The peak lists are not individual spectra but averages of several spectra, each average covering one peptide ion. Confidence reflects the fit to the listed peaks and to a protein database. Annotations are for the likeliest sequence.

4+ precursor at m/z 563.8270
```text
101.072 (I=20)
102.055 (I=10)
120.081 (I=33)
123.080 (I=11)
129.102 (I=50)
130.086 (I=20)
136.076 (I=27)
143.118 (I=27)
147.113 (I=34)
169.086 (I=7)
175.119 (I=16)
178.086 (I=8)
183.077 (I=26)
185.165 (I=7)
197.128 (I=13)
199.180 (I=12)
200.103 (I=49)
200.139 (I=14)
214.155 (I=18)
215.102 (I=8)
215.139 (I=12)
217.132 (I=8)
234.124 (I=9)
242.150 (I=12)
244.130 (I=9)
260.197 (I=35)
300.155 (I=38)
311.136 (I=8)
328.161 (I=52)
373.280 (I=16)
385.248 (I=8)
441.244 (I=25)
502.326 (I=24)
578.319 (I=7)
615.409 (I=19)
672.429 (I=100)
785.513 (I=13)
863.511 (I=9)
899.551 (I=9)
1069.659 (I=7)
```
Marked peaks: 147.11 -> y1+ +K | 260.20 -> y2+ +L | 373.28 -> y3+ +I | 502.33 -> y4+ +E | 615.41 -> y5+ +L | 672.43 -> y6+ +G | 785.51 -> y7+ +I | 899.55 -> y8+ +N | 1069.66 -> y10+ +AV | 200.10 -> b2+ +AQ | 328.16 -> b3+ +Q | 441.24 -> b4+ +I | 129.10 -> y1-H2O+ | 130.09 -> y1-NH3+ | 183.08 -> b2-NH3+ | 311.14 -> b3-NH3+ | 214.16 -> int. QI-CO | 215.10 -> int. VD | 242.15 -> int. QI | 244.13 -> int. DK | 300.16 -> int. GLE | 101.07 -> immonium Q | 102.06 -> immonium E
Peptide call: AQQIVDATDKLAVNIGLEILK
Conf.: confident, 99%
Intensity explained: 72%
Bond coverage: 12 of 20
Protein: Transaldolase B (talB, P0A870)
Location: 67-87
Stretches of unproven order: A1-Q2, V5-L11, A12-V13

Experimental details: The biological source of the sample is Escherichia coli. Fragmentation method: HCD.